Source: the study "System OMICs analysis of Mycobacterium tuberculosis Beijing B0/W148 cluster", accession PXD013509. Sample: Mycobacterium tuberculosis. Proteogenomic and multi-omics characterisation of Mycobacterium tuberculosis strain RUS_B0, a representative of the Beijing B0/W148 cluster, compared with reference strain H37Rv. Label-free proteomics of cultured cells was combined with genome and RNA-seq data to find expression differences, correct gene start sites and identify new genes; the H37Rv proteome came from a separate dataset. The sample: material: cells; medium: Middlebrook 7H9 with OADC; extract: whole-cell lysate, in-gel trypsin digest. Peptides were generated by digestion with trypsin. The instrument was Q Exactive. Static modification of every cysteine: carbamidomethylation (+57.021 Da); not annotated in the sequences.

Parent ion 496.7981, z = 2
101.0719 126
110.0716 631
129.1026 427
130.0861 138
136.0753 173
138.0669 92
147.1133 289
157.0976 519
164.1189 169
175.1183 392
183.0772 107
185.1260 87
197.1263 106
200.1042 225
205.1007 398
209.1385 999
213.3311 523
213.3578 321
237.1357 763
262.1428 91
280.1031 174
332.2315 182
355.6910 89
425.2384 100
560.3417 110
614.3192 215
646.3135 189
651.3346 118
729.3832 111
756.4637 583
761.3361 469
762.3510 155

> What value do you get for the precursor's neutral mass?
Using (m/z − 1.00728) × 2, the mass is 991.582 Da.

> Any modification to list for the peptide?
None.

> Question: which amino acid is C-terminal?
It is lysine (K).

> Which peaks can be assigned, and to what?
{"a(2)": 209.1385, "b(2)": 237.1357, "H immonium": 110.0716, "y(7)": 756.4637, "y(1)-H2O": 129.1026, "y(1)": 147.1133, "y(3)": 332.2315, "y(1)-NH3": 130.0861, "y(5)": 560.3417, "int(PVLD)": 425.2384}

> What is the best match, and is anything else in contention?
HVPVLDGKK (secure)

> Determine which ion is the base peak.
At m/z 209.1385 the ion is a(2), which denotes the first 2 residues (HV), charge 1+, minus CO.

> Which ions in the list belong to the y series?
y1, y3, y5 and y7.